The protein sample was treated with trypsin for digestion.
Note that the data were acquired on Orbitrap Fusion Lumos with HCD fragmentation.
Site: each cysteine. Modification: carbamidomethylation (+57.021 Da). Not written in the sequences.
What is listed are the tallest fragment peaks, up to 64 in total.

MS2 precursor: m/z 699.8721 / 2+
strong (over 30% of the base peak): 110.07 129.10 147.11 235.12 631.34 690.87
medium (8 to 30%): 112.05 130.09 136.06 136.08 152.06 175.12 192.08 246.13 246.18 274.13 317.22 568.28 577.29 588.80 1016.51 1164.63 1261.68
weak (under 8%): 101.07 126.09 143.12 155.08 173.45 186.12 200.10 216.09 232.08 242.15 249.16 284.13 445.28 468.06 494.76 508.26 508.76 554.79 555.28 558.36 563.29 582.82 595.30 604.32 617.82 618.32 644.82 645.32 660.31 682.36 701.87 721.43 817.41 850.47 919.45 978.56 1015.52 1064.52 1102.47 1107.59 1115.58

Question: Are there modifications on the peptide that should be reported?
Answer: No.

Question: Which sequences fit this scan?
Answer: HPGEKEYLQAVK
P(correct): 99%

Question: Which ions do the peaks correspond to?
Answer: {"imm. Q": 101.07, "imm. H": 110.07, "y1-H2O+": 129.10, "y1-NH3+": 130.09, "imm. Y": 136.08, "y1+": 147.11, "int(PG)": 155.08, "int(QA)": 200.10, "b2+": 235.12, "int(LQ)": 242.15, "y2+": 246.18, "b3-H2O+": 274.13, "int(PGE)": 284.13, "y3+": 317.22, "y4+": 445.28, "y5+": 558.36, "b10-H2O++": 568.28, "b10++": 577.29, "y10++": 582.82, "b11-H2O++": 617.82, "b11-H2O++ isotope": 618.32, "y11++": 631.34, "b6-H2O+": 660.31, "parent-H2O++": 690.87, "y6+": 721.43, "y7+": 850.47, "y8+": 978.56, "b9-H2O+": 1064.52, "y10+": 1164.63, "y11+": 1261.68}

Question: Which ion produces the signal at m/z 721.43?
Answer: The ion y6+ accounts for m/z 721.43: the last 6 residues (YLQAVK), charge 1+.

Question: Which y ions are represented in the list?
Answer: y1, y2, y3, y4, y5, y6, y7, y8, y10 and y11.

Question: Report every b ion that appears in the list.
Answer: b2 and b10.

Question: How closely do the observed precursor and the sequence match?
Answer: Since the calculated m/z is 699.8724, the error works out to -0.5 ppm.